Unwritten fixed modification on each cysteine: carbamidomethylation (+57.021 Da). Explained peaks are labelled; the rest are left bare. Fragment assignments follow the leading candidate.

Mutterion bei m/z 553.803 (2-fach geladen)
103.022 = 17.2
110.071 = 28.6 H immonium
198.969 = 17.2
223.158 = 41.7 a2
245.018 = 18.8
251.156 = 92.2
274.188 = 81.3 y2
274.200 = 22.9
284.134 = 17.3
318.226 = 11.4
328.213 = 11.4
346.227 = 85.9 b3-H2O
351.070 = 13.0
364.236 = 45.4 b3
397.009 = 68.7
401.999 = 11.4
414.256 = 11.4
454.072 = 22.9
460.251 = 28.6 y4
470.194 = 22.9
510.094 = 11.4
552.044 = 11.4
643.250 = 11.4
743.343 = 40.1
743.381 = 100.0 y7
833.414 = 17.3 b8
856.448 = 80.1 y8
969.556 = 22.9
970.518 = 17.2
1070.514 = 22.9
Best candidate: HLIPADADVR [90%]
Modifications: none
Monoisotopic mass: 1105.5880 Da
Cleavages seen: 4 of 9
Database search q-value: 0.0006

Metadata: The sample: organism: Mycobacterium bovis BCG; medium: Sauton medium; extract: SDS-PAGE gel band, in-gel trypsin digest. Proteins were proteolysed with trypsin. Instrument used: TripleTOF 5600.